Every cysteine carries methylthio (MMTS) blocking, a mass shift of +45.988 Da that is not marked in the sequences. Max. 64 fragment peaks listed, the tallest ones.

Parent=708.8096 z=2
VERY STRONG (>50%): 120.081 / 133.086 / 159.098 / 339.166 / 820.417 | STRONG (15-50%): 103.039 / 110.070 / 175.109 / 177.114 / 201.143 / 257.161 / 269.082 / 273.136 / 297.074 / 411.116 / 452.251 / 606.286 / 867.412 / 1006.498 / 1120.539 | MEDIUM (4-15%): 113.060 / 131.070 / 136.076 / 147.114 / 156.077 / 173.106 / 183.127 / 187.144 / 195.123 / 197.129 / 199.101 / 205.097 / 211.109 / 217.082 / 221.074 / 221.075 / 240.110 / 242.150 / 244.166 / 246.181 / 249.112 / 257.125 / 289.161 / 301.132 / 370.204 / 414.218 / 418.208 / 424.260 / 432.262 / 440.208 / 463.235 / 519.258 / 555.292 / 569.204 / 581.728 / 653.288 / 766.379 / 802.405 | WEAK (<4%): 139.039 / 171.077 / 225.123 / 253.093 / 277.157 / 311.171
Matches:
  FCNWITSTENR (90%)
Calculated mass: 1415.5962 Da | Error: +6.0 ppm | Cleavages seen: 7 of 10 | Protein match: Photosystem II protein D1 (psbA, P83755) | Location: 17-27 | Order not fixed by the main ion series: F1-C2, I5-T6, N10-R11
Explained peaks:
  289.161 y2
  418.208 y3
  519.258 y4
  606.286 y5
  820.417 y7
  1006.498 y8
  1120.539 y9
  297.074 b2
  411.116 b3
  802.405 y7-H2O
  269.082 a2
  414.218 int(NWI)
  120.081 imm F

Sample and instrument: In terms of species, the sample is from Arabidopsis thaliana. The study asks whether pseudouridine marks inherited germline small RNAs in Arabidopsis and mouse. This proteomics part immunoprecipitates GFP-tagged NHP2, a cofactor of the pseudouridine synthase DKC1, from Arabidopsis plants and compares it with control immunoprecipitations from wild-type Col-0 plants to find interacting proteins such as Argonautes. Experimental condition: extract: anti-GFP immunoprecipitation. Proteins were digested with trypsin. Note that the instrument was Orbitrap Exploris 480.